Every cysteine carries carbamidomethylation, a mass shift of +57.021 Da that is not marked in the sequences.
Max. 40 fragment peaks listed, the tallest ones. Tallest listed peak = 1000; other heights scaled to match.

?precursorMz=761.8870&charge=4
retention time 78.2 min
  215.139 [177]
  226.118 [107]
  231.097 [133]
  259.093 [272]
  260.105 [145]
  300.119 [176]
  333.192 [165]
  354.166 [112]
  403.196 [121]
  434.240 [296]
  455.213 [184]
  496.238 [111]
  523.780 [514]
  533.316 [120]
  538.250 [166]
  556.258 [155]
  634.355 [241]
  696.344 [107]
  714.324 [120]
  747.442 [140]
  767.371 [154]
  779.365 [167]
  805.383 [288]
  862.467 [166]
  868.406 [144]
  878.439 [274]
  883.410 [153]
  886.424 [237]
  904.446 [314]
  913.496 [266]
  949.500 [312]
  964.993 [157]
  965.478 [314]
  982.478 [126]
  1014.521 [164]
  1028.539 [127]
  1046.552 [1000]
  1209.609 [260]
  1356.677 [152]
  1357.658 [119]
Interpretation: EELTTGTATIVCVANKFYPSDITVTWK (high, 99%)
Mods: only the fixed ones
Precursor error: -0.8 ppm
Matched intensity: 65%
Cleavages seen: 12 of 26
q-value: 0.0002
Observed mass: 3043.519 Da
Peak identities:
333.192  y2
434.240  y3
634.355  y5
747.442  y6
862.467  y7
949.500  y8
1046.552  y9
523.780  y9^2+
1209.609  y10
1356.677  y11
964.993  y16^2+
1014.521  y17^2+
259.093  b2
1028.539  y9-H2O
354.166  b3-H2O
455.213  b4-H2O
556.258  b5-H2O
714.324  b7-H2O
886.424  b9-H2O
1357.658  b13-H2O
231.097  a2
215.139  int(LT)
260.105  int(VC)
300.119  int(PSD)

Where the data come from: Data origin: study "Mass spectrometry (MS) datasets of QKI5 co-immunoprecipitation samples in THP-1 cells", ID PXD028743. The sample under study is from Homo sapiens. Sample conditions: strain: THP-1; material: nuclear lysate; treatment: IgG control immunoprecipitation. Digestion protease: trypsin. The instrument was Q Exactive, and the fragmentation method was HCD.